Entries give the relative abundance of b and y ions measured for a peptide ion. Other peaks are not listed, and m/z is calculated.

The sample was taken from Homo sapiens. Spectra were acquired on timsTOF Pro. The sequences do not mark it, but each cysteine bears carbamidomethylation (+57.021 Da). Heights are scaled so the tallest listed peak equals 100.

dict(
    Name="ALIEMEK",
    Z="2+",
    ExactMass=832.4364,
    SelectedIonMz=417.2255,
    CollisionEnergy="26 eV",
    mz=[276.16,407.20,427.26,536.24,649.32,762.41],
    height=[31,37,11,62,100,21],
    annotation=["y2","y3","b4","y4","y5","y6"]
)

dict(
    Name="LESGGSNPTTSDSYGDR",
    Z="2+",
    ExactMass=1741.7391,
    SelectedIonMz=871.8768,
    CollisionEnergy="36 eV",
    mz=[444.21,531.24,597.26,645.28,712.29,742.34,799.32,900.37,1001.42,1098.47,1212.51,1396.59],
    height=[100,40,41,30,67,71,49,10,36,73,85,17],
    annotation=["b5","b6","y5","b7","y6","b8","y7","y8","y9","y10","y11","b14"]
)

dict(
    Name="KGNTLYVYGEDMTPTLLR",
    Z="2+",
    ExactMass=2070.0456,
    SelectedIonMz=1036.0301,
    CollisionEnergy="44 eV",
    mz=[401.21,514.30,599.39,677.36,700.44,776.43,831.48,939.49,946.50,996.51,1125.56,1132.57,1295.63,1557.76],
    height=[77,100,62,89,23,83,58,40,70,53,52,60,51,27],
    annotation=["b4","b5","y5","b6","y6","b7","y7","b8","y8","b9","b10","y10","y11","y13"]
)

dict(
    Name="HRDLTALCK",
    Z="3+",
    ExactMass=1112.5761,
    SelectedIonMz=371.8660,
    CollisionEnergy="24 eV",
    mz=[312.17,347.69,409.19,420.23,491.26,522.28,623.33,694.36,705.40,807.45],
    height=[71,38,100,41,45,33,36,29,20,33],
    annotation=["b5++","b6++","b3","y3","y4","b4","b5","b6","y6","b7"]
)

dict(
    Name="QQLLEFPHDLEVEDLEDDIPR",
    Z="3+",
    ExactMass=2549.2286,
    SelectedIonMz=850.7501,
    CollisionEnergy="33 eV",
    mz=[370.21,429.22,486.74,500.28,551.26,554.77,600.79,615.31,675.84,744.35,847.90,857.44,896.42,968.47,969.96,972.46,1034.48,1091.02,1101.51,1147.56,1442.70],
    height=[38,77,78,70,42,70,93,100,69,18,55,36,61,56,62,64,92,77,71,55,57],
    annotation=["b3","y7++","y8++","y4","y9++","b9++","y10++","y5","b11++","y6","y14++","y7","y15++","b16++","y16++","y8","y17++","y18++","y9","y19++","y12"]
)

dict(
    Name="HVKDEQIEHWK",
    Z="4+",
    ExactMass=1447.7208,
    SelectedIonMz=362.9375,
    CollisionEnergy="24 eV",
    mz=[240.63,333.19,369.18,470.25,480.26,599.29,712.38,737.36],
    height=[74,64,72,30,23,56,100,51],
    annotation=["b4++","y2","b6++","y3","b4","y4","y5","b6"]
)

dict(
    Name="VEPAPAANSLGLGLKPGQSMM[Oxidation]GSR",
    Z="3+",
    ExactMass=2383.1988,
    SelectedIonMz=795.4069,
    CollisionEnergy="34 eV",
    mz=[229.12,397.21,483.71,547.76,717.86,817.92,874.94,910.46,945.98,950.49,966.41,994.51,1030.02,1078.55,1264.61],
    height=[57,36,100,62,5,41,38,34,25,29,43,38,28,43,23],
    annotation=["b2","b4","y9++","y10++","y14++","y16++","y17++","y18++","y19++","b10","y9","y20++","y21++","y22++","y12"]
)

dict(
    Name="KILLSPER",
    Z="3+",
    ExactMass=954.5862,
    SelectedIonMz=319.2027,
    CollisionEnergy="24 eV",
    mz=[304.16,355.27,401.21,468.35,488.25,601.33],
    height=[79,72,59,66,100,46],
    annotation=["y2","b3","y3","b4","y4","y5"]
)

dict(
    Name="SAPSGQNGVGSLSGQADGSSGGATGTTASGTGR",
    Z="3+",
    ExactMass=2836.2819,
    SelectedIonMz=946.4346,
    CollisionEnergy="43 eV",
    mz=[343.16,390.21,477.24,528.24,548.28,642.28,649.33,798.37,807.40,819.87,848.38,908.44,979.48,1055.51,1070.00,1093.52,1180.56,1327.62],
    height=[67,55,56,28,45,57,47,14,100,55,56,13,39,29,29,38,33,21],
    annotation=["b4","y4","y5","b6","y6","b7","y7","b9","y9","y19++","y20++","y10","y11","b12","y25++","y13","y14","b15"]
)